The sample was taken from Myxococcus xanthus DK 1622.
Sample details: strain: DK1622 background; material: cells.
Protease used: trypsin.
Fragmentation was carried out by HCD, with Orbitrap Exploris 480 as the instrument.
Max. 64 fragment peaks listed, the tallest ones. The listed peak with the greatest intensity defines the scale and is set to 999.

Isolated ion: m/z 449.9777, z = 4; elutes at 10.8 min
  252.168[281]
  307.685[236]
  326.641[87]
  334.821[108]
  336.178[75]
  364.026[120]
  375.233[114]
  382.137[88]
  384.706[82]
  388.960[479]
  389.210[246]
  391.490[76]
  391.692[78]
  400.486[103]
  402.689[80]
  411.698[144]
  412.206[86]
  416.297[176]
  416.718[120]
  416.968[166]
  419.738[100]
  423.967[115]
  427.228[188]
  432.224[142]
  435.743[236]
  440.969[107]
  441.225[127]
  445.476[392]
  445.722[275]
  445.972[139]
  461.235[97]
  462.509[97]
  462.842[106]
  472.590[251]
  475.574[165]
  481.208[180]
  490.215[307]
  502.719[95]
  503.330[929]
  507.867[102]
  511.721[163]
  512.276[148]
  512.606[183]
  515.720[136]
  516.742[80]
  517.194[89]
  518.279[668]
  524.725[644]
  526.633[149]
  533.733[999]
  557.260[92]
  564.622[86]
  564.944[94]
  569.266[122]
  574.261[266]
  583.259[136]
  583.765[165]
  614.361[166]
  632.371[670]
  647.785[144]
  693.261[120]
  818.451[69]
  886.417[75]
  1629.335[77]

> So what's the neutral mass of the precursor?
M = (m/z − 1.00728) × 4 = 1795.882 Da.

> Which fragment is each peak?
533.73 is b9^2 | 503.33 is y4 | 632.37 is y5 | 518.28 is y13^3 | 524.73 is b9-H2O^2 | 388.96 is y13^4 | 445.48 is prec-H2O^4 | 490.22 is b8^2 | 252.17 is y4^2 | 445.72 is prec-NH3^4 | 574.26 is b10-H2O^2 | 472.59 is y12^3 | 389.21 is y13^4+i | 307.69 is y5-H2O^2 | 481.21 is b8-H2O^2 | 416.30 is y3 | 614.36 is y5-H2O | 583.77 is b10^2+i | 647.79 is b11^2 | 445.97 is prec-NH3^4+i | 583.26 is b10^2 | 382.14 is b3 | 326.64 is b5^2

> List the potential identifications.
DEHNRPETSVESLRK - secure